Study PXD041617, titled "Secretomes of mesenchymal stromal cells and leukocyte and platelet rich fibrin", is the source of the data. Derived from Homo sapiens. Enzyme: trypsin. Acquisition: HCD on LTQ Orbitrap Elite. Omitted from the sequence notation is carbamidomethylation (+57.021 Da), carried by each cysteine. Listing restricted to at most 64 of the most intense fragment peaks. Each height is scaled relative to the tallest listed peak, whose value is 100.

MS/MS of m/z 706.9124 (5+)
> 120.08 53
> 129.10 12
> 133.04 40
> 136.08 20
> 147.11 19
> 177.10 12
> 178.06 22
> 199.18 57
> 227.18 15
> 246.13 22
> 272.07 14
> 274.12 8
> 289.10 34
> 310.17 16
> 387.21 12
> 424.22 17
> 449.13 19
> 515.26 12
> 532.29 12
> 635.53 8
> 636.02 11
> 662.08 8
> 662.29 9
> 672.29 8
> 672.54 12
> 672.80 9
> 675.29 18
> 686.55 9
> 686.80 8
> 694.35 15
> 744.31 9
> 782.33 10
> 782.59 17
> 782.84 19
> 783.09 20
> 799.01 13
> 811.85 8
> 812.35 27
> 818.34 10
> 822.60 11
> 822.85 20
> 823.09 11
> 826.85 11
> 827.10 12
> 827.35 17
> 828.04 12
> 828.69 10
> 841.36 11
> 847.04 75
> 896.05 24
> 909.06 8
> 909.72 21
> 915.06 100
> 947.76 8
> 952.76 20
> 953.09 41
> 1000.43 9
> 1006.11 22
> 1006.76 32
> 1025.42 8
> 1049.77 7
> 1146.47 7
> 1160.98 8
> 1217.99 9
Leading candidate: LLCQCLGFGSGHFRCDSSRWCHDNGVNYK - 99%
Calculated mass: 3529.5285 Da
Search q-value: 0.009
Protein match: Fibronectin (FN1, P02751)
Protein positions: 2322-2350
Organism: Homo sapiens
Residues whose order the peaks leave open: G11-D16, S17-D23, N24-V26
Identified fragments: 915.06 [y_23+++], 847.04 [y_21+++], 199.18 [a_2+], 120.08 [immonium F], 953.09 [y_24+++ isotope], 133.04 [immonium C(cam)], 289.10 [internal CQ], 896.05 [y_22+++], 246.13 [internal LC-CO], 1006.11 [y_25+++], 136.08 [immonium Y], 952.76 [y_24+++], 449.13 [internal CQC], 147.11 [y_1+], 675.29 [b_5+], 424.22 [y_3+], 310.17 [y_2+], 227.18 [b_2+], 694.35 [y_6+], 799.01 [y_19+++], 515.26 [b_4+], 828.04 [y_20+++], 129.10 [y_1-H2O+], 387.21 [b_3+], 274.12 [internal LC], 1160.98 [y_18-NH3++], 811.85 [y_13++]